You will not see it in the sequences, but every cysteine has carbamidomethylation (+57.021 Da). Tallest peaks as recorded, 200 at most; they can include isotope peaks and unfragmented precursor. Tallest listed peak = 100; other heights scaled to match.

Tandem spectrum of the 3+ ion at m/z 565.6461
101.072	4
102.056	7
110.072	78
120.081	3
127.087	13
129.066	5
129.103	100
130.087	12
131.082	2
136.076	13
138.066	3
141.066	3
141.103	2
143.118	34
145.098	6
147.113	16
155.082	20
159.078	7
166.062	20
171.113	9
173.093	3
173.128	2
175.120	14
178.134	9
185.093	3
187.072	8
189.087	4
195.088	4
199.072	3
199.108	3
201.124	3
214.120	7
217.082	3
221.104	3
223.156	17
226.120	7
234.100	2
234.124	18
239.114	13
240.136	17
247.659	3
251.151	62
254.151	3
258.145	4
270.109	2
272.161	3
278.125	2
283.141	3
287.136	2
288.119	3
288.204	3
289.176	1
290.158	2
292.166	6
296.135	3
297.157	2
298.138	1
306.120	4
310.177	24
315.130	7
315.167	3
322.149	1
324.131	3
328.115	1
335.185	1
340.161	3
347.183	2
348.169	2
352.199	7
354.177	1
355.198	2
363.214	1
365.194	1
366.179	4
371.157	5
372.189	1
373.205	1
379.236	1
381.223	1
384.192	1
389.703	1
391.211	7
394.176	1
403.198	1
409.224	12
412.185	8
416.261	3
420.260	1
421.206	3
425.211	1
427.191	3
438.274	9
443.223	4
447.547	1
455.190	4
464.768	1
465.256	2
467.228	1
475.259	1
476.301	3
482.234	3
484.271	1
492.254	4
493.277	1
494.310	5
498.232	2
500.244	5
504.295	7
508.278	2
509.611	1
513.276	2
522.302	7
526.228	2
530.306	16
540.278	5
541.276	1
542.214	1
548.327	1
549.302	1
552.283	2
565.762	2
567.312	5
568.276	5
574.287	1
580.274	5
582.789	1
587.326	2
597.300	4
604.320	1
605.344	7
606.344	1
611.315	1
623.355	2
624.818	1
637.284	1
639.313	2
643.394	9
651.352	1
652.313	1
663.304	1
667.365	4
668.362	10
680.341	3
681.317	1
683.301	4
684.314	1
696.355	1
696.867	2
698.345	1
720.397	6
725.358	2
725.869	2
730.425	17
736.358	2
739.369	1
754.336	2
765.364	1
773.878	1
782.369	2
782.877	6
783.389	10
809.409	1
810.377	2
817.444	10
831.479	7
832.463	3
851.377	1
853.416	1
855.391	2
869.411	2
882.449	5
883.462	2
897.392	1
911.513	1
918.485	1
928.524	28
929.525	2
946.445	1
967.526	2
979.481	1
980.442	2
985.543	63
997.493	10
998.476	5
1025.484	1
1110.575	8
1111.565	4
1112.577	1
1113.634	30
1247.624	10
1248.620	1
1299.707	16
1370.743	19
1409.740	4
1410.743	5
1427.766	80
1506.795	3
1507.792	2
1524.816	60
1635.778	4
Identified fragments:
| m/z | ion |
|---|---|
| 175.120 | y1 |
| 288.204 | y2 |
| 416.261 | y3 |
| 530.306 | y4 |
| 643.394 | y5 |
| 730.425 | y6 |
| 831.479 | y7 |
| 928.524 | y8 |
| 464.768 | y8++ |
| 985.543 | y9 |
| 493.277 | y9++ |
| 1113.634 | y10 |
| 1299.707 | y12 |
| 1370.743 | y13 |
| 1427.766 | y14 |
| 1524.816 | y15 |
| 171.113 | b2 |
| 513.276 | y4-NH3 |
| 967.526 | y9-H2O |
| 484.271 | y9-H2O++ |
| 1410.743 | y14-NH3 |
| 1506.795 | y15-H2O |
| 347.183 | b8-NH3++ |
| 143.118 | a2 |
| 226.120 | int(PGA) |
| 283.141 | int(PGAG) |
| 297.157 | int(GEK-H2O) |
| 315.130 | int(GAGE) |
| 315.167 | int(GEK) |
| 372.189 | int(GEKG) |
| 412.185 | int(PGAGE) |
| 443.223 | int(SLNQ) |
| 540.278 | int(PGAGEK) |
| 101.072 | imm(Q) |
| 102.056 | imm(E) |
| 541.276 | int(PGAGEK) isotope |
| 929.525 | y8 isotope |
| 1507.792 | y15-H2O isotope |
Peptide matches:
- GIPGAGEKGPTSLNQIR | 0.99
Modified residues: none
Chemical formula: C72H123N23O24
Mass error: +3.1 ppm
Explained intensity: 36%
Cleavages seen: 14 of 16
Protein: HAMP domain-containing protein (HMPREF9195_01860, A0AA87TEF3)
Observed mass: 1693.916 Da
Order not fixed by the main ion series: G1-I2, G6-E7
Probably mixed in: LHTGLTADTTHLDVDTEKYK (4+, m/z 565.29): y1 147.113, b2 251.151, y2 310.177, b3 352.199, b4 409.224, y3 438.274, b5 522.302, y4 567.312, b6 623.355, y5 668.362, y6 783.389, y8 997.493, y9 1110.575, y10 1247.624

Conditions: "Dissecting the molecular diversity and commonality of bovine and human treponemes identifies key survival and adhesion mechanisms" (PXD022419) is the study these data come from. Conditions of this sample: material: cell pellet. Proteolysis: trypsin. Instrument | Q Exactive.